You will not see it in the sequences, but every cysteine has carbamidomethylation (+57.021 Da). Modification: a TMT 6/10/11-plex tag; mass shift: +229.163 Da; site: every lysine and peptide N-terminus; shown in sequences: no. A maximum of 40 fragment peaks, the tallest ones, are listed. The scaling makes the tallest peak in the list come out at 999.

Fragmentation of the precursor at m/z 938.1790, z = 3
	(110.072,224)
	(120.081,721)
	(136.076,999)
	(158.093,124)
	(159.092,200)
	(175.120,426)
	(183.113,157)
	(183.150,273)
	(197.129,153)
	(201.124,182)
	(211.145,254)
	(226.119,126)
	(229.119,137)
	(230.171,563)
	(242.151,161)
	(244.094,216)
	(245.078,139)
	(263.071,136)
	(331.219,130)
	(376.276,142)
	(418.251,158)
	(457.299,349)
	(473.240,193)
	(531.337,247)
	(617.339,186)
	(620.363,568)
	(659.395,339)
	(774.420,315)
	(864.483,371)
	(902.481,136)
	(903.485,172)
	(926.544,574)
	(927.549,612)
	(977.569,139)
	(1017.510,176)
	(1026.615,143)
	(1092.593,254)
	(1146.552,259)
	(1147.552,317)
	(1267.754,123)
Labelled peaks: 175.12 y1 +R, 617.34 y6, 926.54 y9 +PLV, 331.22 b1 +T, 418.25 b2 +S, 531.34 b3 +I, 659.40 b4 +Q, 774.42 b5 +D, 902.48 b6 +Q, 1017.51 b7 +D, 1146.55 b8 +E, 158.09 y1-NH3, 230.17 tag ion, 927.55 y9 13C, 1147.55 b8 13C
Call: TSIQDQDELSSLLQVPLVAGTVNR
Assignment confidence: probable, 90%
Elemental formula: C118[13C]4H207N32[15N]O42
Mass error: -1.0 ppm
Bonds covered: 11 of 23
Order taken from the database: L9-V15, P16-V18, A19-N23

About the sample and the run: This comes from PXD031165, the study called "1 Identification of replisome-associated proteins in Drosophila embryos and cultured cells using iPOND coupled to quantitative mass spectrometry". The sample was obtained from Drosophila melanogaster. Conditions of this sample: extract: iPOND streptavidin pull-down of EdU-labelled nascent chromatin; multiplexed conditions: EdU pulse and thymidine chase replicates. Digested with trypsin. Fragmentation used: HCD.